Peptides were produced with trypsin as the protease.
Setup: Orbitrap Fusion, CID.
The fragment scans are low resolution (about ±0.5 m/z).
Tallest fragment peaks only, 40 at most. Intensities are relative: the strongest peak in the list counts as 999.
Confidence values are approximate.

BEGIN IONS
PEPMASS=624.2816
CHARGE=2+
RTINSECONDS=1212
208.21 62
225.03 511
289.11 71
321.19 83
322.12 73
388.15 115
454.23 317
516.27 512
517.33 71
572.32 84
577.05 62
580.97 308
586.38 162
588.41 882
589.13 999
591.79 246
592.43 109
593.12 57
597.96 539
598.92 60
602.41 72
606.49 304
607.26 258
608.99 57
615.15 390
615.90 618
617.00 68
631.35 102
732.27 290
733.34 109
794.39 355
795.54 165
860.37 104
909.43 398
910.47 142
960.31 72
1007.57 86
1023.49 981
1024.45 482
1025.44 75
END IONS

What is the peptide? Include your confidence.
SHNDYDQVNR
Confidence: 99%

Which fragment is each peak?
b2 at 225.03 | y2 at 289.11 | b3-H2O at 321.19 | y3 at 388.15 | b4 at 454.23 | y4 at 516.27 | y4 isotope at 517.33 | y9 2+ at 580.97 | precursor-H2O 2+ at 615.15 | y5 at 631.35 | b6 at 732.27 | b6 isotope at 733.34 | y6 at 794.39 | y6 isotope at 795.54 | b7 at 860.37 | y7 at 909.43 | y7 isotope at 910.47 | y8 at 1023.49 | y8 isotope at 1024.45

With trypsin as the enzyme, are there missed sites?
Zero missed sites.